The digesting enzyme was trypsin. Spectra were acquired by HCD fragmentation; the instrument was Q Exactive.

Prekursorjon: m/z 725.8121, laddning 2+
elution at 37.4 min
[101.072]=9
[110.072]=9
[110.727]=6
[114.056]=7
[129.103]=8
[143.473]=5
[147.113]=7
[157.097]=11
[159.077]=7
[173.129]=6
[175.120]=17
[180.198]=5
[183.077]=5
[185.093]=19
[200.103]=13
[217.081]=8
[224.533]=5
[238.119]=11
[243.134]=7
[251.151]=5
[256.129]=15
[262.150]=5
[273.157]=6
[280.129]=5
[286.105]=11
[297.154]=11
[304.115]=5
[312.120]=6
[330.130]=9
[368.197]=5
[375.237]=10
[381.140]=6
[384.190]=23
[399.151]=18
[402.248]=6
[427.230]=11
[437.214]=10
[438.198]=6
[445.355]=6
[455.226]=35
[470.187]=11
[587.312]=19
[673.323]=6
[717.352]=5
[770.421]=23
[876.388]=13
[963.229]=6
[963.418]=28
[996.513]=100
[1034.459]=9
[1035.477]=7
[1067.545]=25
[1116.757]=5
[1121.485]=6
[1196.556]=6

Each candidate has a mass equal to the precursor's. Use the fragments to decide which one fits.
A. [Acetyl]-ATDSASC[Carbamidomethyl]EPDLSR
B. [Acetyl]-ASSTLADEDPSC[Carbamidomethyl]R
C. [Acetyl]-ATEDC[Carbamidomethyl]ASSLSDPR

A
Per candidate, the matched b and y ions number 10 for A, 2 for B and 3 for C.

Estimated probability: 99%
Peak labels: y1+ 175.120; y2+ 262.150; y3+ 375.237; y5+ 587.312; y7+ 876.388; y8+ 963.418; y9+ 1034.459; y10+ 1121.485; b1+ 114.056; b3+ 330.130; b3-H2O+ 312.120; b4-H2O+ 399.151; b5-H2O+ 470.187; int(TDS-H2O) 286.105; int(TDS) 304.115